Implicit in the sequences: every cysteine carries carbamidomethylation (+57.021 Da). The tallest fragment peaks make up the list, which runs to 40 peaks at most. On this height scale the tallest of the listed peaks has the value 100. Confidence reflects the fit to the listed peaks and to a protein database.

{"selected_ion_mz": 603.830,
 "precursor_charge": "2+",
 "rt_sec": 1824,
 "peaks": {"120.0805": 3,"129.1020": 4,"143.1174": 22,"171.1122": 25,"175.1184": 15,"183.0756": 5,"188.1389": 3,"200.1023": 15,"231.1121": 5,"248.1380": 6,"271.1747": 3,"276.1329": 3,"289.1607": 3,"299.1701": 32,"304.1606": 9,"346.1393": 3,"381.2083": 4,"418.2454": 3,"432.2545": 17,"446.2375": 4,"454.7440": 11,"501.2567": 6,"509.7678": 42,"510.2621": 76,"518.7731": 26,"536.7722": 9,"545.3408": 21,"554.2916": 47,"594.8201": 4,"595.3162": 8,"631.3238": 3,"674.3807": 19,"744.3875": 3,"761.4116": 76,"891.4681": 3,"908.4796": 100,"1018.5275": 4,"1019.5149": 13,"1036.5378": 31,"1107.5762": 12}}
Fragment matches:
120.08	imm F
143.12	a2+
171.11	b2+
175.12	y1+
200.10	internal AQ
248.14	internal QF-CO
271.17	a3+
276.13	internal QF
299.17	b3+
304.16	y2+
381.21	y6++
418.25	a4+
432.25	y3+
446.24	b4+
454.74	y7++
509.77	y8-H2O++
510.26	y8-NH3++
518.77	y8++
545.34	y4+
554.29	y9++
594.82	precursor-H2O++
595.32	precursor-NH3++
674.38	y5+
744.39	y6-NH3+
761.41	y6+
908.48	y7+
1018.53	y8-H2O+
1019.51	y8-NH3+
1036.54	y8+
1107.58	y9+
Top candidate: VAQFSEIKER (prob. 90%)
Modified residues: none | Calculated monoisotopic mass: 1205.6404 Da | Explained intensity: 94% | Bond coverage: 9 of 9 | Taxon: Homo sapiens

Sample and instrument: Taxon: Homo sapiens. Fragmentation by HCD.